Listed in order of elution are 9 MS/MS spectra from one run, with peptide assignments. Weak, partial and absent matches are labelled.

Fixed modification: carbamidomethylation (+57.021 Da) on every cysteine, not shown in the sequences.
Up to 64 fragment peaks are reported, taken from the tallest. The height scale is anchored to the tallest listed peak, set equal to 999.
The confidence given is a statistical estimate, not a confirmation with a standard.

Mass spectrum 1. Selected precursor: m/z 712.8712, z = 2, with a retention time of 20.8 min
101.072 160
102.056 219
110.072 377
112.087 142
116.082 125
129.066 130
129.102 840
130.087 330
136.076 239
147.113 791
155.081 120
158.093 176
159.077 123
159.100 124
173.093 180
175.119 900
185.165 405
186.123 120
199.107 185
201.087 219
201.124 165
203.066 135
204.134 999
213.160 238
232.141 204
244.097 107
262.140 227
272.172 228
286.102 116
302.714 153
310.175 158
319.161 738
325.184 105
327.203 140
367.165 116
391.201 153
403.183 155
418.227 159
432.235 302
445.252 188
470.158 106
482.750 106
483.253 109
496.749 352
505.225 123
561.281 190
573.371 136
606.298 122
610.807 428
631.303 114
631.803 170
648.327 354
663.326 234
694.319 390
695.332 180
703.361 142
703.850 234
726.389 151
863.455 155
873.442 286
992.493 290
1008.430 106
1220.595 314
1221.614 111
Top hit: VLNNREHELDGK picked at isotope +1
Certainty: 0.99
Elemental formula: C59H98N20O21 | Calculated monoisotopic mass: 1422.7215 Da | Protein match: RNA-binding protein Musashi homolog 1 (msi-1, G5EFS2) | Species: Caenorhabditis elegans | Precursor neutral mass: 1423.728 Da (M+1 peak)
Interpreted peaks: y1 147.113, y2 204.134, y3 319.161, y10++ 606.298, b2 213.160, b3 327.203, b6 726.389, b7 863.455, b8 992.493, b8++ 496.749, b10 1220.595, b10++ 610.807, y1-H2O 129.102, y1-NH3 130.087, y2-H2O 186.123, b3-NH3 310.175, a2 185.165, precursor-H2O++ 703.361, precursor-NH3++ 703.850, imm(E) 102.056, imm(H) 110.072, imm(R-NH3) 112.087

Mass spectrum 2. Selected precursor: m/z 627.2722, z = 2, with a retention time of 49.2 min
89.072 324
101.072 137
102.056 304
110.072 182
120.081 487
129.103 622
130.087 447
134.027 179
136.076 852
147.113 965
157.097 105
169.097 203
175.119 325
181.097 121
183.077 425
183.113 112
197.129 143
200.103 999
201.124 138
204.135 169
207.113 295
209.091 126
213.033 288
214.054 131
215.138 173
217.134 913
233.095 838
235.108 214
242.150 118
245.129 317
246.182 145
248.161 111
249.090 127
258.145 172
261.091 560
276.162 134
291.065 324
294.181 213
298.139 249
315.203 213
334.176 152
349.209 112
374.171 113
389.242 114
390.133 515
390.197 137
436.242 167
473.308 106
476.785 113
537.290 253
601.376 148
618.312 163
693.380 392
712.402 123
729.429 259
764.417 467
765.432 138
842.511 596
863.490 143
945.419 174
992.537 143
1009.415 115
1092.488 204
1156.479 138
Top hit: PFEDM[+15.9949]NDLEK
Certainty: 0.99
Elemental formula: C53H80N12O21S | Calculated monoisotopic mass: 1252.5282 Da | Protein match: Protein PFC0760c-like (CELE_T12D8.9, G5EFT0) | Species: Caenorhabditis elegans | Precursor neutral mass: 1252.530 Da
Interpreted peaks: y1 147.113, y3 389.242, y5 618.312, y8 1009.415, y9 1156.479, b2 245.129, b3 374.171, y1-H2O 129.103, y1-NH3 130.087, y2-H2O 258.145, y8-CH4SO 945.419, y9-CH4SO 1092.488, a2 217.134, imm(E) 102.056, imm(F) 120.081

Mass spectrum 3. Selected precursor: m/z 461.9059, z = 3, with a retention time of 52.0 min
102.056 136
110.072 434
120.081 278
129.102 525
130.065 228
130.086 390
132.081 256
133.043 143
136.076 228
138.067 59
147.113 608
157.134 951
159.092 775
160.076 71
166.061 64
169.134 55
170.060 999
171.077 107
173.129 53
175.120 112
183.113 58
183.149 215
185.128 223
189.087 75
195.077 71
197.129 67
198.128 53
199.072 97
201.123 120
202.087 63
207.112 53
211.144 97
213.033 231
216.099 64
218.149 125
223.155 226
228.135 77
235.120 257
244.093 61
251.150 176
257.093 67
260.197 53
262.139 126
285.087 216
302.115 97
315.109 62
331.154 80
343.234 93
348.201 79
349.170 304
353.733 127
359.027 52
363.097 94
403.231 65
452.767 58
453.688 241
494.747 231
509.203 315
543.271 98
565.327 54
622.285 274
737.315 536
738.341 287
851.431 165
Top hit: ALNPHIGYDNAAK
Certainty: 0.99
Elemental formula: C61H94N18O19 | Calculated monoisotopic mass: 1382.6943 Da | Protein match: Probable fumarate hydratase, mitochondrial (fum-1, O17214) | Species: Caenorhabditis elegans | Precursor neutral mass: 1382.696 Da
Interpreted peaks: y1 147.113, y2 218.149, y4 403.231, y7 738.341, y8 851.431, y9++ 494.747, y10++ 543.271, b2 185.128, y1-H2O 129.102, y1-NH3 130.086, y2-NH3 201.123, a2 157.134, int PHI 348.201, imm(H) 110.072, imm(Y) 136.076

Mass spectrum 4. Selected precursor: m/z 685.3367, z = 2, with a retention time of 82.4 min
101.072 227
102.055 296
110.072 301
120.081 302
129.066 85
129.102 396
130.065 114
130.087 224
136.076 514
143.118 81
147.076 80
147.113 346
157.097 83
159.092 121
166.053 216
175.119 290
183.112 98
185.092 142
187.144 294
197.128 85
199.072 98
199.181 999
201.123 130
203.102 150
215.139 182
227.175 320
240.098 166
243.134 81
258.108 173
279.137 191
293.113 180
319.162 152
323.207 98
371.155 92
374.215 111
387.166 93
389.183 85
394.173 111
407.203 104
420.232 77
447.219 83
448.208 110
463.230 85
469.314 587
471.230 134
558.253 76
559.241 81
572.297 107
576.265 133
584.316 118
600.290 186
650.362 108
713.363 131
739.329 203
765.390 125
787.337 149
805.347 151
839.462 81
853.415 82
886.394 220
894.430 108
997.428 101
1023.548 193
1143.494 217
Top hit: LIEQFYQQ[+0.9840]GDK
Certainty: 0.70
Lower-ranked matches: LIEQFYQ[+0.9840]QGDK [0.30]
The doubt is over which residue is modified.
Protein match: Vitellogenin-5 (vit-5, P06125) | Species: Caenorhabditis elegans | Precursor neutral mass: 1368.659 Da
Interpreted peaks, assuming the first: y1 147.113, y3 319.162, y4 448.208, y5 576.265, y6 739.329, y7 886.394, y9 1143.494, b2 227.175, y1-H2O 129.102, y1-NH3 130.087, y5-H2O 558.253, y5-NH3 559.241, y8-NH3 997.428, a2 199.181, imm(Q) 101.072, imm(E) 102.055, imm(F) 120.081, imm(Y) 136.076

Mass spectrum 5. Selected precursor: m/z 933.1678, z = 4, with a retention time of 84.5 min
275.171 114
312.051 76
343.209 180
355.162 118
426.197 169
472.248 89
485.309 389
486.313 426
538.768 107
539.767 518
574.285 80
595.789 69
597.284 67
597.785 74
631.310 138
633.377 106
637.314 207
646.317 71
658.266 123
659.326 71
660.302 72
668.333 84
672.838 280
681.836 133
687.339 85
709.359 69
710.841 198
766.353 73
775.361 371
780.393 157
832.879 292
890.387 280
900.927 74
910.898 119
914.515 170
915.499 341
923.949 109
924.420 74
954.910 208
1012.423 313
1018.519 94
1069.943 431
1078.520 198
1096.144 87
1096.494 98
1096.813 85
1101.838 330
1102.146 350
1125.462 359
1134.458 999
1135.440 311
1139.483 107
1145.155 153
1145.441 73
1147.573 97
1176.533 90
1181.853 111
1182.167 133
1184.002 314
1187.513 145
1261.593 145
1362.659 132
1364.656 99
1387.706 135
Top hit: APQEPRPELENTVEDDEDDEQVDGTRYEEPAR picked at isotope +1
Certainty: 0.99
Elemental formula: C153H234N44O65 | Calculated monoisotopic mass: 3727.6358 Da | Protein match: Nidogen (nid-1, Q93791) | Species: Caenorhabditis elegans | Precursor neutral mass: 3728.642 Da (M+1 peak)
Interpreted peaks: y3 343.209, y4 472.248, y9 1078.520, y9++ 539.767, y10++ 597.284, y12++ 710.841, y13++ 775.361, y14++ 832.879, y15++ 890.387, y16++ 954.910, y17++ 1012.423, y18++ 1069.943, y19++ 1134.458, y20++ 1184.002, y28+++ 1101.838, y30+++ 1187.513, b4 426.197, b9 1018.519, b10 1147.573, b10++ 574.285, b11 1261.593, b11++ 631.310, b12 1362.659, b12++ 681.836, y10-NH3 1176.533, y13-H2O++ 766.353, y19-H2O++ 1125.462, b12-H2O++ 672.838, int PQE 355.162, y10++ 13C 597.785

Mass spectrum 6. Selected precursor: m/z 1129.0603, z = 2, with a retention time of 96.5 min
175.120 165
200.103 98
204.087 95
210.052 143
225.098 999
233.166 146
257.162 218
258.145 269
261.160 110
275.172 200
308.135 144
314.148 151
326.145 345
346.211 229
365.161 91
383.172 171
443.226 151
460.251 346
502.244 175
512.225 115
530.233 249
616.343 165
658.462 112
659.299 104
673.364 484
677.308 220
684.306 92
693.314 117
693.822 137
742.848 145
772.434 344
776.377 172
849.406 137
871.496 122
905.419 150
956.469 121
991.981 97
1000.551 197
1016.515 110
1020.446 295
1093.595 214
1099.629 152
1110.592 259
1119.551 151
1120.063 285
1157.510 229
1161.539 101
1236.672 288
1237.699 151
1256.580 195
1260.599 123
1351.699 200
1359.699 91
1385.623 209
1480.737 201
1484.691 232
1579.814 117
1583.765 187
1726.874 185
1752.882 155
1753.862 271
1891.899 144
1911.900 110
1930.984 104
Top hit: SHTGFFVEDHVEVVGGVNAQK picked at isotope +1
Certainty: 0.99
Elemental formula: C100H150N28O32 | Calculated monoisotopic mass: 2255.0971 Da | Protein match: Uncharacterized protein Y92H12BR.3 (Y92H12BR.3, Q9BPN8) | Species: Caenorhabditis elegans | Precursor neutral mass: 2256.106 Da (M+1 peak)
Interpreted peaks: y2 275.172, y3 346.211, y4 460.251, y6 616.343, y7 673.364, y8 772.434, y9 871.496, y10 1000.551, y11 1099.629, y12 1236.672, y13 1351.699, y14 1480.737, y15 1579.814, y16 1726.874, y18 1930.984, y19++ 1016.515, b2 225.098, b3 326.145, b4 383.172, b5 530.233, b6 677.308, b7 776.377, b8 905.419, b9 1020.446, b10 1157.510, b11 1256.580, b12 1385.623, b12++ 693.314, b13 1484.691, b13++ 742.848, b14 1583.765, b16++ 849.406, y2-H2O 257.162, y2-NH3 258.145, y4-NH3 443.226, b3-H2O 308.135, b4-H2O 365.161, b5-H2O 512.225, b6-H2O 659.299, b12-H2O++ 684.306, a5 502.244, precursor-H2O++ 1119.551, precursor-NH3++ 1120.063, int AQ 200.103, int NAQ 314.148, b12++ 13C 693.822

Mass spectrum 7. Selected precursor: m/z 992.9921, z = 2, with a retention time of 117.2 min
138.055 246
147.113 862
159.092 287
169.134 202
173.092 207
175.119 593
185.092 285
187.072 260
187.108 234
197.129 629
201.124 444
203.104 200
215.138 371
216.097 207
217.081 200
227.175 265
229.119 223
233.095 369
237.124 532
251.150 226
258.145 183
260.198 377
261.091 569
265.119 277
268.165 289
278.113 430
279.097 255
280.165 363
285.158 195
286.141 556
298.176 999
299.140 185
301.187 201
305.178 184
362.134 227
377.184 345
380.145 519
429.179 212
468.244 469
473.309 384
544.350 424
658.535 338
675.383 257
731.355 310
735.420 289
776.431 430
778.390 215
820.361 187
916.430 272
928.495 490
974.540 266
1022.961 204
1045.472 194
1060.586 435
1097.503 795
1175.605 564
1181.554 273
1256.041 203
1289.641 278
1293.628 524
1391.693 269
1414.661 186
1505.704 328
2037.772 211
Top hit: LTTYDTNN[+0.9840]GNLTMANVIK picked at isotope +1
Certainty: 0.90
Elemental formula: C84H138N22O31S | Calculated monoisotopic mass: 1982.9619 Da | Protein match: DFDF domain-containing protein (edc-3, Q21740) | Species: Caenorhabditis elegans | Precursor neutral mass: 1983.970 Da (M+1 peak)
Interpreted peaks: y1 147.113, y2 260.198, y4 473.309, y5 544.350, y6 675.383, y7 776.431, y10 1060.586, y11 1175.605, y12 1289.641, y14 1505.704, b2 215.138, b2-H2O 197.129, b3-H2O 298.176, int TYD-H2O 362.134, int TYD 380.145

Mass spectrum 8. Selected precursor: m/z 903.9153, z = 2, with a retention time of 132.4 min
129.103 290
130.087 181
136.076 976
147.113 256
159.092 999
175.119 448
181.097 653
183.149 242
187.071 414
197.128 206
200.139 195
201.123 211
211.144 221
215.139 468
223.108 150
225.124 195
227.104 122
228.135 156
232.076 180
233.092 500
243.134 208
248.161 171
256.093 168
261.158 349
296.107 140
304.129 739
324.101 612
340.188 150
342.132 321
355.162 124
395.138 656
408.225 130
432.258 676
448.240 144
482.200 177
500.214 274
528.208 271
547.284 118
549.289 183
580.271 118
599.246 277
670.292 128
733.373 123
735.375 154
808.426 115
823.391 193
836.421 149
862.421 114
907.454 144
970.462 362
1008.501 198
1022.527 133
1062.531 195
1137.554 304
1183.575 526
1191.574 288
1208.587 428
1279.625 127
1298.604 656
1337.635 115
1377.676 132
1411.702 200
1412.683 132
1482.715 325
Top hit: YCAIDGGVFFEDGTVR picked at isotope +1
Certainty: 0.99
Elemental formula: C80H116N20O26S | Calculated monoisotopic mass: 1804.8090 Da | Protein match: Nematode cuticle collagen N-terminal domain-containing protein (col-98, O17805) | Species: Caenorhabditis elegans | Precursor neutral mass: 1805.816 Da (M+1 peak)
Interpreted peaks: y1 175.119, y4 432.258, y5 547.284, y7 823.391, y8 970.462, y11 1183.575, y12 1298.604, y13 1411.702, y14 1482.715, b2 324.101, b3 395.138, a2 296.107, imm(Y) 136.076

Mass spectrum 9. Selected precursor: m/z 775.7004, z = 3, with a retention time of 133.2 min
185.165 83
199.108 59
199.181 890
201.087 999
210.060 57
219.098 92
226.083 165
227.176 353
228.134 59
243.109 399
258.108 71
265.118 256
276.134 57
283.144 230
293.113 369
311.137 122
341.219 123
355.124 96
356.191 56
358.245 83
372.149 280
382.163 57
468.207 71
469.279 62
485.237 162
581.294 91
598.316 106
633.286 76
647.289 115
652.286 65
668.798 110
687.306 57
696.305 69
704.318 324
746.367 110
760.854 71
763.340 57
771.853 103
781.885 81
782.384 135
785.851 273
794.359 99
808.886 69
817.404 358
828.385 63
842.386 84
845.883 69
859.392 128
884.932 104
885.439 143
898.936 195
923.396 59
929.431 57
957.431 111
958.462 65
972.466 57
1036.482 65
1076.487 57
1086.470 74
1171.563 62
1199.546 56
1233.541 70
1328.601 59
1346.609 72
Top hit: LLNQELEFETHHAAYFYEA
Certainty: 0.99
Elemental formula: C108H149N25O33 | Calculated monoisotopic mass: 2324.0750 Da | Protein match: Vitellogenin-2 (vit-2, P05690) | Species: Caenorhabditis elegans | Precursor neutral mass: 2324.079 Da
Interpreted peaks: y2 219.098, y3 382.163, y6 763.340, b2 227.176, b3 341.219, b4 469.279, b5 598.316, b12++ 746.367, b13++ 781.885, b14++ 817.404, b15++ 898.936, b16++ 972.466, y2-H2O 201.087, b5-NH3 581.294, b14-NH3++ 808.886, a2 199.181, int LNQ 356.191, int NQE 372.149, int LNQE 485.237, b13++ 13C 782.384

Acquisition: Species in the dataset: Caenorhabditis elegans and Homo sapiens. The digest was prepared with trypsin. Run on Q Exactive HF, fragmented with HCD.